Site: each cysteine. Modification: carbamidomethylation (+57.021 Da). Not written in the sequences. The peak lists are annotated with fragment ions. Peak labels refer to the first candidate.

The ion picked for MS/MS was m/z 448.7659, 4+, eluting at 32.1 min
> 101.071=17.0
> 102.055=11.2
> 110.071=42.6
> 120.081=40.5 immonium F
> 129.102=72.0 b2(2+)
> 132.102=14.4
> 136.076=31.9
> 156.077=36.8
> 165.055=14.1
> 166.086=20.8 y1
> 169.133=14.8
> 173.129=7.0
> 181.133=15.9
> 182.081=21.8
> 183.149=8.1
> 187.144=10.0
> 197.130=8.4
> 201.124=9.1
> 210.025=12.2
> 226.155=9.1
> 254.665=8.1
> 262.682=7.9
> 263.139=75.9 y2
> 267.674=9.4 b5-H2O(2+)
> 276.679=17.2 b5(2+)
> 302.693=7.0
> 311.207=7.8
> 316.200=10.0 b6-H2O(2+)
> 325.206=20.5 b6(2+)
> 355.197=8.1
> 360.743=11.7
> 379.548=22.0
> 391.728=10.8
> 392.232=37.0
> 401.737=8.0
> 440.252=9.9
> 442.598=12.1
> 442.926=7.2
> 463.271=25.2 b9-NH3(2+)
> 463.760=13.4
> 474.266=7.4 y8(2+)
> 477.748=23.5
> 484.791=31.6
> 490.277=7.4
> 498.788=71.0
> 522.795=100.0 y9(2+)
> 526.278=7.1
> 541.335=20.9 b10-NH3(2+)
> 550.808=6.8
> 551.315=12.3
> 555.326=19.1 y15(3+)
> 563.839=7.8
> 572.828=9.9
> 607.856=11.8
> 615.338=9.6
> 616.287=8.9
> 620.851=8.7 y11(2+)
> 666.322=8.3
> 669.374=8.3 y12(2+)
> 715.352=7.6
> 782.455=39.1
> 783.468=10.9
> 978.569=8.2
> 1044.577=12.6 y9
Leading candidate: KKTPPPVPPRTTTKPF, probability 0.99
Mods: none
Chemical formula: C84H138N22O21
Monoisotopic mass: 1791.0407 Da
Intensity explained: 39%
Protein match: Disks large-associated protein 1 (DLGAP1, O14490)
Position in protein: 539-554
Precursor neutral mass: 1791.034 Da
Stretches of unproven order: T3-P4, P9-K14

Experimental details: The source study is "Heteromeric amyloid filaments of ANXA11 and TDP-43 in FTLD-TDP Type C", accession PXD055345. Origin (species): Homo sapiens. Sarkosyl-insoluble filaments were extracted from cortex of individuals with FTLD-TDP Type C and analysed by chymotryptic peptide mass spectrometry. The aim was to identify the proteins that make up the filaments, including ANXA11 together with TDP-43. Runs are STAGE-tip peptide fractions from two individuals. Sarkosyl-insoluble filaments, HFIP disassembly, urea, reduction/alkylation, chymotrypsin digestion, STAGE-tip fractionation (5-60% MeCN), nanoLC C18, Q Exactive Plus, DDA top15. Experimental condition: material: prefrontal cortex, sarkosyl-insoluble filament extract; clinical group: FTLD-TDP type C; extract: sarkosyl-insoluble, chymotrypsin digest; fraction: 3. Cleavage enzyme: chymotrypsin. Run on Q Exactive Plus, fragmented with HCD.